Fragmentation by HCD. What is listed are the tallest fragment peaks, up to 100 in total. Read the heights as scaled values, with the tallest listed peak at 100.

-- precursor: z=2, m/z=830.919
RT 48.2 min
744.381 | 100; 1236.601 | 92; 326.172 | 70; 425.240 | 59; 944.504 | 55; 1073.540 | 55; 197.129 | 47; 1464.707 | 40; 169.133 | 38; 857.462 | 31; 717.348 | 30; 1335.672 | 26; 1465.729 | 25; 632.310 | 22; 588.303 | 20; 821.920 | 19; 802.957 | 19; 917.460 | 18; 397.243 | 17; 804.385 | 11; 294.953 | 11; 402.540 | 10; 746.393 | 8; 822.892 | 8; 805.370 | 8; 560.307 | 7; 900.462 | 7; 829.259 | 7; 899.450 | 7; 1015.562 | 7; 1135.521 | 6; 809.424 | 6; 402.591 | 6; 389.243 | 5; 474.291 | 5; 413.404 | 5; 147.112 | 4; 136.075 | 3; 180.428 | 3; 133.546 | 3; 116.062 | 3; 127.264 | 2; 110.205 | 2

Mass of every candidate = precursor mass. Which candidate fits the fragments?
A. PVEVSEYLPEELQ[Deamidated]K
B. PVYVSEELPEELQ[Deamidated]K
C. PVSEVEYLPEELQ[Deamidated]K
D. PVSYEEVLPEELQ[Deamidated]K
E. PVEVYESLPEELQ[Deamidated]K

E fits best. Matched b and y fragment ions: 12 for A, 8 for B, 8 for C, 8 for D and 16 for E.

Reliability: high, 99%
Marked peaks:
744.381: y6
1236.601: y10
326.172: b3
425.240: b4
944.504: y8
1073.540: y9
197.129: b2
1464.707: y12
169.133: a2
857.462: y7
717.348: b6
1335.672: y11
588.303: b5
821.920: precursor-H2O^2
917.460: b8
397.243: a4
804.385: b7
560.307: a5
899.450: b8-H2O
389.243: y3
147.112: y1
136.075: imm. Y